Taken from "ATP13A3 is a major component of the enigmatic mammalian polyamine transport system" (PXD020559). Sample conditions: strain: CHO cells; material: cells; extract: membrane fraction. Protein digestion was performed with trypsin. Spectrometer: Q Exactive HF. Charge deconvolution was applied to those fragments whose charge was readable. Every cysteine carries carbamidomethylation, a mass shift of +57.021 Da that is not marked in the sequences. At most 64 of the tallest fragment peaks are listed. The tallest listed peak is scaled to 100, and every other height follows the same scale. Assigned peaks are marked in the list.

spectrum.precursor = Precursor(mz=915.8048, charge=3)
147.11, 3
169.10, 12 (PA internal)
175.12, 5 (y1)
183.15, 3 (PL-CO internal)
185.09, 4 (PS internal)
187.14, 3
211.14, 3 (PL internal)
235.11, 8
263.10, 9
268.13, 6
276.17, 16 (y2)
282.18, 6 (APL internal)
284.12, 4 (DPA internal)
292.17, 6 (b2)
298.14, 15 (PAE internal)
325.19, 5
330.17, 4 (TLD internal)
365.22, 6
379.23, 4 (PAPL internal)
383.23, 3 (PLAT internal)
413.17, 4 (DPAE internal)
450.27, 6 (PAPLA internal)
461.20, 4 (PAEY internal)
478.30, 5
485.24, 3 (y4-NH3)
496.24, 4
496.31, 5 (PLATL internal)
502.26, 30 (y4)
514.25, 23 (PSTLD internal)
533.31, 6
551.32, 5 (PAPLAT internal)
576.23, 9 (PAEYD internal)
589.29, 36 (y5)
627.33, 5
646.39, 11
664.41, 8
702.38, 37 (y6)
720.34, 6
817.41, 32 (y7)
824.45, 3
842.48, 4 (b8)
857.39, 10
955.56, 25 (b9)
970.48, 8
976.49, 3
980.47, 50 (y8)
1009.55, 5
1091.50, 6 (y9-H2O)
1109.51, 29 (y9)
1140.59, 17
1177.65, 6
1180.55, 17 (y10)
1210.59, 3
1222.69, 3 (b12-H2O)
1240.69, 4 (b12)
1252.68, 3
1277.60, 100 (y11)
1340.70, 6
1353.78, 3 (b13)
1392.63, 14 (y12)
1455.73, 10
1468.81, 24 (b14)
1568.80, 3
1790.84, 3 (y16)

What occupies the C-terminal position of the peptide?
The residue is arginine (R).

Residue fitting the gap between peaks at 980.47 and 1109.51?
Between the peaks lies a gap of 129.04, matching glutamate (E), for which the residue mass is 129.04.

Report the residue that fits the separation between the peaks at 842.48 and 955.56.
The gap is 113.08, which matches leucine or isoleucine (L/I), residue mass 113.08.

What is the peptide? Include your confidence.
1. YKPAPLATLPSTLDPAEYDLSPETR, very high

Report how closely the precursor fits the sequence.
The error is +0.6 ppm, given a calculated m/z of 915.8042.

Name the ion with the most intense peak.
The peak at m/z 1277.60 is assigned to y11, which represents the last 11 residues (PAEYDLSPETR), charge 1+.

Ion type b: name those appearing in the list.
b2, b8, b9, b12, b13 and b14.